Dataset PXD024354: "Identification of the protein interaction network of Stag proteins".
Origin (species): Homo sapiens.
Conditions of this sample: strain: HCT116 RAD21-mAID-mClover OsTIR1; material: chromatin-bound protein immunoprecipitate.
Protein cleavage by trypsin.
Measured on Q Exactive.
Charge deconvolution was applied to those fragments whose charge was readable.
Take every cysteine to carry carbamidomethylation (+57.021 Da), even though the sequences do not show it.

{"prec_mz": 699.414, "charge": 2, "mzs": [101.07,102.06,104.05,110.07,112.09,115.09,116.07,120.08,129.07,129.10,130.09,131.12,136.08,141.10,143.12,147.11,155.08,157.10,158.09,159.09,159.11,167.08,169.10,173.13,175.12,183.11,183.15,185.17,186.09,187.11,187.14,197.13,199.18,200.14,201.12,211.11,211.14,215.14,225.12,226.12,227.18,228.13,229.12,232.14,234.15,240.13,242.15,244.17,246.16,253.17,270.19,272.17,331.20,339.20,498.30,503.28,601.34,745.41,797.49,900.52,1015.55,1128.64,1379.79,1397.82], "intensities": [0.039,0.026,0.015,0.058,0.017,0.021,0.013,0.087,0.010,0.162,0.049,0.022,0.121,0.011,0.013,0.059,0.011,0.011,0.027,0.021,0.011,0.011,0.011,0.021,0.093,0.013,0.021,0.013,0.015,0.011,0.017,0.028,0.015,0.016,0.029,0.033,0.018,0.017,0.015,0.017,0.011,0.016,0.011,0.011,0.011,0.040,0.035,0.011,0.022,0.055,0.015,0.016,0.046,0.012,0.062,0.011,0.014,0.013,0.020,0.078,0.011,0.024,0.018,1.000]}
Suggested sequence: LRLDSIVIQQGR, probability 0.90
Modified residues: none | Formula: C60H108N20O18 | Theoretical neutral mass: 1396.8150 Da | Backbone bonds with an ion: 6 of 11 | Precursor neutral mass: 1396.813 Da | Order taken from the database: L1-R2, S5-V7, I8-Q10
Peak identities:
101.07: immonium Q
112.09: immonium R-NH3
158.09: y1-NH3
175.12: y1
232.14: y2
253.17: b2-NH3
270.19: b2
498.30: b4
601.34: y5
797.49: b7
900.52: y8
1015.55: y9
1128.64: y10
1397.82: parent